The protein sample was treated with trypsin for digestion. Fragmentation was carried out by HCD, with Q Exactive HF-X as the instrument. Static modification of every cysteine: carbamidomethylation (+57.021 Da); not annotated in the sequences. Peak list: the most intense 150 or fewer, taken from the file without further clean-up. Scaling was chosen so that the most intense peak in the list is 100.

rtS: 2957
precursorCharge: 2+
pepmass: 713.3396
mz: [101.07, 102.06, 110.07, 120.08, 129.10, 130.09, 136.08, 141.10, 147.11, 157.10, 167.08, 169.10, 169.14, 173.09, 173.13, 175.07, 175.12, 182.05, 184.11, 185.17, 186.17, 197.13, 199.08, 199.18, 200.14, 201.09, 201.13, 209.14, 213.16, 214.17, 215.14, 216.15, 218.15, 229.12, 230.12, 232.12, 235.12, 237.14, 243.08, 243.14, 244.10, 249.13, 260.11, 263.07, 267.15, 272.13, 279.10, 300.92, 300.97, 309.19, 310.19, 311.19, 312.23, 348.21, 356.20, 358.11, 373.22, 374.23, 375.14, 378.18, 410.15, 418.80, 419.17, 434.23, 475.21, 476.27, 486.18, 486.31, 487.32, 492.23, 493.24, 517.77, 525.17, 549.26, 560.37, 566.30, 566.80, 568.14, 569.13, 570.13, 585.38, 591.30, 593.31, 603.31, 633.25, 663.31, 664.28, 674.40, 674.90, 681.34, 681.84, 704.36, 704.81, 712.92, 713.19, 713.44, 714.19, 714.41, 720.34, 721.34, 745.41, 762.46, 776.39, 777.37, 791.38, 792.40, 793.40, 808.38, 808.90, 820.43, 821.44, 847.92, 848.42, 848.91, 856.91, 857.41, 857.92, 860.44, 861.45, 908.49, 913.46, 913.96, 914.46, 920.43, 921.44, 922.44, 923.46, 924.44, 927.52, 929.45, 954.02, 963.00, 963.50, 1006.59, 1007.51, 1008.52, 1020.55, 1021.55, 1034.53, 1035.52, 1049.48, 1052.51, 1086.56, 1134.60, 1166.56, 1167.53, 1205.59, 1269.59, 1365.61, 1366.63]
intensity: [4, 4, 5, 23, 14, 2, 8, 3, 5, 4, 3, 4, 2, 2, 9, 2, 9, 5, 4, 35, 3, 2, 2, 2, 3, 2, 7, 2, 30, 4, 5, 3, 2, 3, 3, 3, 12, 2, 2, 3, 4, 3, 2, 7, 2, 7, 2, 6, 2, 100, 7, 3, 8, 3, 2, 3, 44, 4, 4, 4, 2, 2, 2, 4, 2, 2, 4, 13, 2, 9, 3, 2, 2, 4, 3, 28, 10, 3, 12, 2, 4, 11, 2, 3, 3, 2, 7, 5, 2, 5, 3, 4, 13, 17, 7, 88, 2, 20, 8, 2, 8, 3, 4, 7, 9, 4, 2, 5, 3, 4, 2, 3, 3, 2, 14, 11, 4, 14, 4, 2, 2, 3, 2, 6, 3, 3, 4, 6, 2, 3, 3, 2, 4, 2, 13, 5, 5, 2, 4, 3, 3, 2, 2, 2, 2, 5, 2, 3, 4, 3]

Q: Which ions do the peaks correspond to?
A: 175.12 y1 +R | 373.22 y3 +PT | 486.31 y4 +L | 585.38 y5 +V | 745.41 y6 +C | 860.44 y7 +D | 1007.51 y8 +F | 1269.59 y10 +DM[+15.9949] | 157.10 b2 +GV | 272.13 b3 +D | 419.17 b4 +M[+15.9949] | 356.20 y3-NH3 | 129.10 a2 | 681.34 p-CH4SO^2 | 375.14 int. DCV | 525.17 int. DM[+15.9949]FD | 120.08 imm(F) | 374.23 y3 isotope | 681.84 p-CH4SO^2 isotope | 861.45 y7 isotope | 1008.52 y8 isotope

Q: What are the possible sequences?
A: GVDM[+15.9949]FDCVLPTR
How sure: secure
Close rivals: -
Probable co-eluting peptide: VLVLPHLGASTEEAEVNCAK, charge 3, m/z 713.05; its peaks: 147.11 y1 | 213.16 b2 | 218.15 y2 | 312.23 b3 | 378.18 y3 | 492.23 y4 | 591.30 y5 | 720.34 y6 | 791.38 y7 | 920.43 y8 | 1049.48 y9 | 1365.61 y13